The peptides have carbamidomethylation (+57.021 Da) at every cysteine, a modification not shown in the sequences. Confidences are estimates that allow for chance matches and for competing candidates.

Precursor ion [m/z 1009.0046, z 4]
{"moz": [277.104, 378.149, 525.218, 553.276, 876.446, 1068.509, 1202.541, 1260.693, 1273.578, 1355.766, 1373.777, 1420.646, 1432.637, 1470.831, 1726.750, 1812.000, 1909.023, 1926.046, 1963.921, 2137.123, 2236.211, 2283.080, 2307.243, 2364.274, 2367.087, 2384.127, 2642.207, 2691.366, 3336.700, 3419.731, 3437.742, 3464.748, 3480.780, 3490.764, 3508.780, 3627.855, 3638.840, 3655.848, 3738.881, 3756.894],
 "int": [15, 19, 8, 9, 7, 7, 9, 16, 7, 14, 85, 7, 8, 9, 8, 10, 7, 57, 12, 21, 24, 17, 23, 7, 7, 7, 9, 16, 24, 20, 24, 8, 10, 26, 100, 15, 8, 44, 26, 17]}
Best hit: SLSW[Trp->Kynurenin]ADLVQKKIPPPFNPNVAGPDDIRNFDTAFTEE
Match confidence: very low, 35%
Matched peaks: 277.104: y2, 378.149: y3, 525.218: y4, 553.276: internal PPPFN, 876.446: b8, 1260.693: b11, 1273.578: y23-NH3^2+, 1355.766: b12-H2O, 1373.777: b12, 1470.831: b13, 1726.750: y15, 1812.000: b16, 1909.023: b17-NH3, 1926.046: b17, 2137.123: b19, 2236.211: b20, 2307.243: b21, 2364.274: b22, 2642.207: y24-H2O, 2691.366: b25, 3336.700: b30, 3419.731: b31-H2O, 3437.742: b31, 3480.780: a32, 3490.764: b32-H2O, 3508.780: b32, 3627.855: a33, 3638.840: b33-NH3, 3655.848: b33, 3738.881: b34-H2O, 3756.894: b34

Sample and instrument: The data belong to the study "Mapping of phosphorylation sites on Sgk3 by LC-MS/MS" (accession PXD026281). In terms of species, the sample is from Homo sapiens. Sample details: strain: Sf9 insect cells (expression host); material: purified recombinant Sgk3 protein; extract: GluC digest. Proteolysis was carried out with Glu-C. Note that the instrument was Q Exactive. These are deconvoluted peaks, so an ion of higher charge, the precursor included, can appear at its 1+ m/z.